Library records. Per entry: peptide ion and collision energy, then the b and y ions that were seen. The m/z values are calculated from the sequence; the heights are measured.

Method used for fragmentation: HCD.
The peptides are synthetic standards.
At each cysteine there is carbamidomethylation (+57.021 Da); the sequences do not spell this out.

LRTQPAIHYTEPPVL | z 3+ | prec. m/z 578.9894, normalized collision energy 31
132.102 19 y1+
250.153 1 b4++
270.192 1 b2+
298.679 1 b5++
328.223 2 y3+
334.198 2 b6++
425.276 5 y4+
459.269 6 b8++
540.801 6 b9++
570.308 5 y10++
591.325 8 b10++
655.846 100 b11++
667.389 2 b6+
682.864 3 y12++
704.373 56 b12++
752.899 5 b13++
780.473 6 b7+
802.433 6 b14++
917.532 4 b8+
1080.595 3 b9+
1181.643 1 b10+
1310.685 8 b11+

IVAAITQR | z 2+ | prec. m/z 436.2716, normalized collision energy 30
175.119 10 y1+
213.160 22 b2+
259.158 1 y4++
284.197 7 b3+
303.178 2 y2+
404.225 7 y3+
517.309 11 y4+
588.346 16 y5+
659.383 100 y6+
758.452 14 y7+

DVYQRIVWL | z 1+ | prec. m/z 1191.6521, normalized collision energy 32
215.103 3 b2+
318.181 3 y2+
378.166 7 b3+
506.225 9 b4+
662.326 31 b5+
686.435 7 y5+
775.410 9 b6+
874.478 21 b7+
977.557 9 y7+
1060.557 25 b8+
1076.625 100 y8+